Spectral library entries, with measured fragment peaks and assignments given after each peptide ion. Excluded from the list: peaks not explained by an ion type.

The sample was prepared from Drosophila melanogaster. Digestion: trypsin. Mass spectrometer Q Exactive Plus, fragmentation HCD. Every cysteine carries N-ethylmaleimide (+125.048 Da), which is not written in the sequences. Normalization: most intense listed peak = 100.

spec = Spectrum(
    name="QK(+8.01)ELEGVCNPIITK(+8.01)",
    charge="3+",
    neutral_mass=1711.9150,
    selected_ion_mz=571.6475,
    mz=[137.117,155.127,183.149,211.144,248.149,256.175,290.202,325.188,343.107,369.259,461.251,553.244,579.396,675.356,676.342,693.368,693.439,774.424,775.412,792.434,921.496,1077.585],
    RelativeIntensity=[14,14,10,12,10,28,20,10,27,29,17,11,100,21,17,16,57,25,18,19,79,10],
    annotation=["y1-H2O","y1","internal PI-CO","internal PI","b2-NH3","y2","y5 2+","internal NPI","internal CN","y3","y7 2+","internal CNPI","y5","b6-H2O","b6-NH3","b6","y6","b7-H2O","b7-NH3","b7","y7","y9"]
)
Assignment confidence: 0.99

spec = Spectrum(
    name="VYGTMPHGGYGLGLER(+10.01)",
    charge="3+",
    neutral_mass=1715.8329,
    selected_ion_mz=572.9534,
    mz=[136.076,185.127,235.119,235.144,263.139,322.140,484.275,534.777,583.303,648.824,654.381,718.853,727.858,800.383,809.390,874.466,931.487,1068.545,1165.599],
    RelativeIntensity=[89,8,11,81,16,9,9,23,63,8,7,16,100,8,54,9,32,10,25],
    annotation=["imm Y","y1","internal PH","a2","b2","internal YGT","y4","y10 2+","y11 2+","y12 2+","y6","y14-H2O 2+","y14 2+","y15-H2O 2+","y15 2+","y8","y9","y10","y11"]
)
Assignment confidence: 0.99